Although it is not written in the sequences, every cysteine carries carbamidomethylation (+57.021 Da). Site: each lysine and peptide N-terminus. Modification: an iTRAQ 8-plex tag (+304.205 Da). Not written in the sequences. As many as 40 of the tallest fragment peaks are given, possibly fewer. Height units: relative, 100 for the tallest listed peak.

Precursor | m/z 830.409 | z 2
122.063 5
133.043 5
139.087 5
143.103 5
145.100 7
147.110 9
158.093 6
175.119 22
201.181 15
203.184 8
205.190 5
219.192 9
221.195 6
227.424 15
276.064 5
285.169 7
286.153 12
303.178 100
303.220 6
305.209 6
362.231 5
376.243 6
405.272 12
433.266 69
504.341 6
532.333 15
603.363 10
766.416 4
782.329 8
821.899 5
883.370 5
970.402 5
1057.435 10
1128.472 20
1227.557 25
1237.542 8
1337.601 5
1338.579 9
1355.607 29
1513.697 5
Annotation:
175.119 → y1
303.178 → y2
782.329 → y6
883.370 → y7
970.402 → y8
1057.435 → y9
1128.472 → y10
433.266 → b1
532.333 → b2
158.093 → y1-NH3
285.169 → y2-H2O
286.153 → y2-NH3
405.272 → a1
504.341 → a2
821.899 → p-NH3²⁺
276.064 → int. CD
133.043 → immonium C(cam)
Best match: QVASSTGFCDQR 99%
Modified residues: only the fixed ones
Formula: C61[13C]7H110N21[15N]O24S
Calculated monoisotopic mass: 1658.7989 Da
Share of listed intensity explained: 60%
Backbone bonds with an ion: 8 of 11
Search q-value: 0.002
Observed mass: 1658.803 Da
Order not shown by the fragments: G7-D10

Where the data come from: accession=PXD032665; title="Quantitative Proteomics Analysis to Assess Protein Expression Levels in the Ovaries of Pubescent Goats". The sample was sourced from Capra hircus. Experimental condition: strain: Anhui white goat; material: ovary; itraq mix: prepubertal and pubertal ovaries. Protein digestion was performed with trypsin. Instrument for these spectra: Q Exactive HF.